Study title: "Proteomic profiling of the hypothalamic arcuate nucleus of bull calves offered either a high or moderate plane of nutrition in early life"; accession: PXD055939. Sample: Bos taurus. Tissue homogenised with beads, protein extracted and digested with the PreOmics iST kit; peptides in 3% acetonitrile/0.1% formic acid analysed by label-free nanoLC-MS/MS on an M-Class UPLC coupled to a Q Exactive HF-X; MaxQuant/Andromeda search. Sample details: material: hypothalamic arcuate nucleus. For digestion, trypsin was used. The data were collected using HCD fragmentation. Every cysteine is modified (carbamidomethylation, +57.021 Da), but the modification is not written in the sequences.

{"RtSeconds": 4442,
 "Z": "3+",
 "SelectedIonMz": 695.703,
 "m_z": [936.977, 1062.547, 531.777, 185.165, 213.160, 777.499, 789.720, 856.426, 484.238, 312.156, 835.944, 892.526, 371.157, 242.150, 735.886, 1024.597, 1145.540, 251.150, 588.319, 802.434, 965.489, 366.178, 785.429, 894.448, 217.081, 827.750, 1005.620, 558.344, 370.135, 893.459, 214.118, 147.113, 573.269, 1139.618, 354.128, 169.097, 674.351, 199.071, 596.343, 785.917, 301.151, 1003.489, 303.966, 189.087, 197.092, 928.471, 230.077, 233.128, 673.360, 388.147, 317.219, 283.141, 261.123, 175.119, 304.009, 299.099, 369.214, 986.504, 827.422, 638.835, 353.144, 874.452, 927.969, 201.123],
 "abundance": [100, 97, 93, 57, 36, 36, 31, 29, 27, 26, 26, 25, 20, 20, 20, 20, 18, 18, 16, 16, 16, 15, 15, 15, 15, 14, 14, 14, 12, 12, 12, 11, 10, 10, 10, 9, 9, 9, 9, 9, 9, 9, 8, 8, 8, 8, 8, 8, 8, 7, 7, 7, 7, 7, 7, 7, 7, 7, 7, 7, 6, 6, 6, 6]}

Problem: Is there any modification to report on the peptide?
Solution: No, none.

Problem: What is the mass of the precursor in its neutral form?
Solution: Neutral mass: 2084.087 Da; formula: (m/z − 1.00728) × 3.

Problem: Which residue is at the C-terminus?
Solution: Arginine, symbol R.

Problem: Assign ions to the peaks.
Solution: 175.12 -> y1, 185.17 -> a2, 213.16 -> b2, 558.34 -> y5, 673.36 -> y6, 735.89 -> y13++, 785.43 -> y14++, 827.42 -> y15-NH3++, 835.94 -> y15++, 893.46 -> y16++, 927.97 -> y17-H2O++, 928.47 -> y17-NH3++, 936.98 -> y17++, 986.50 -> y18++

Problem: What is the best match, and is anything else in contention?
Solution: LVSDTVGQRVDEIDAAIQR, very strong, 99%

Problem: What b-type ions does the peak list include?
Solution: b2.